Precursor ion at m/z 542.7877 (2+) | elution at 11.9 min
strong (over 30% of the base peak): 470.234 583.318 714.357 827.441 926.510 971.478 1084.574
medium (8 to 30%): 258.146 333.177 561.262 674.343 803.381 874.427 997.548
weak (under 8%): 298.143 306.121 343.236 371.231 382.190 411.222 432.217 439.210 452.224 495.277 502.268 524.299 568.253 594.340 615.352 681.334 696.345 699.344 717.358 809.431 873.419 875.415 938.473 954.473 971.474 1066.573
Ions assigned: 333.18 is y3 +GEK; 470.23 is y4 +H; 583.32 is y5 +I; 714.36 is y6 +M; 827.44 is y7 +L; 926.51 is y8 +V; 997.55 is y9 +A; 258.15 is b3 +SAV; 371.23 is b4 +L; 502.27 is b5 +M; 615.35 is b6 +I; 809.43 is b8 +HG; 938.47 is b9 +E; 452.22 is y4-18; 696.35 is y6-18; 1084.57 is precursor; 382.19 is MIH internal; 439.21 is MIHG internal; 495.28 is LMIH internal
Putative IDs:
1. SAVLMIHGEK: 90%
Theoretical neutral mass: 1083.5747 Da
Mass error: -12.7 ppm
Matched intensity: 76%
Cleavages seen: 9 of 9
Protein's organism: Akkermansia muciniphila
Measured neutral mass: 1083.561 Da

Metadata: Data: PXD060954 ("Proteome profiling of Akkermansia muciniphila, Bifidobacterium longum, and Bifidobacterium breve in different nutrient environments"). Taxonomy: Akkermansia muciniphila ATCC BAA-835. Sample conditions: strain: ATCC BAA-835; treatment: monoculture; medium: BHI base medium; material: cell pellet; time: 24 h. The peptides come from proteins digested with trypsin. Analysis was carried out on timsTOF Pro.